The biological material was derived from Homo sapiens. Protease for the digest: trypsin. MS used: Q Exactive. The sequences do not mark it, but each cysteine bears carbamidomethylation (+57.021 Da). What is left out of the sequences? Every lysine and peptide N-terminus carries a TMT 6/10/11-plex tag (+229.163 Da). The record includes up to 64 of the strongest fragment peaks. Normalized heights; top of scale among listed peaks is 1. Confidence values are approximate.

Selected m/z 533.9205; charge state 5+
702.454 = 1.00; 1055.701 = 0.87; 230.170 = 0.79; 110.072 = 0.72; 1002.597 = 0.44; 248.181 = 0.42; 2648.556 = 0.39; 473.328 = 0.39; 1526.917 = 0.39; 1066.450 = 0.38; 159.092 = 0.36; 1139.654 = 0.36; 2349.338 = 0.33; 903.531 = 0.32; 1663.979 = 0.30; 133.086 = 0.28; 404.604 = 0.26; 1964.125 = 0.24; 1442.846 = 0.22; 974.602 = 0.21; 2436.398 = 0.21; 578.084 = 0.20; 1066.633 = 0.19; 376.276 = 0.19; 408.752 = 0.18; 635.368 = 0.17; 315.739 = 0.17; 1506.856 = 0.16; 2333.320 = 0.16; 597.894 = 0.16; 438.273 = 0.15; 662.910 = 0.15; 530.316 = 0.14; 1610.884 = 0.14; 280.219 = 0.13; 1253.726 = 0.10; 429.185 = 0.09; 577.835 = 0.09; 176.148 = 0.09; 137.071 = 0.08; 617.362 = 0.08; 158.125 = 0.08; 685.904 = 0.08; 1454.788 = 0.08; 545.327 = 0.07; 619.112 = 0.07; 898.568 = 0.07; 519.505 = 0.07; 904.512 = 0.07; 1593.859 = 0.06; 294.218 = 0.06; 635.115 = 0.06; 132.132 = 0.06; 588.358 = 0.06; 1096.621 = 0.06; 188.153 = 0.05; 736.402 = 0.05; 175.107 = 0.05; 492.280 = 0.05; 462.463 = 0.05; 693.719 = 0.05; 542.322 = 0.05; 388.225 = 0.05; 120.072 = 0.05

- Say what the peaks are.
  376.276 y1; 473.328 y2; 1055.701 y5; 404.604 y6^3; 1526.917 y8; 1663.979 y9; 588.358 y10^3; 617.362 y11^3; 1964.125 y12; 693.719 y13^3; 294.218 b1^2; 702.454 b2; 408.752 b3^2; 903.531 b4; 1002.597 b5; 1139.654 b6; 1454.788 b8; 1610.884 b9; 597.894 y6-17^2; 1593.859 b9-17; 974.602 a5; 530.316 parent-18^5; 110.072 H immonium; 159.092 W immonium; 230.170 cleaved tag

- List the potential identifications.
  KDNSVHWERPQKPK, secure, 99%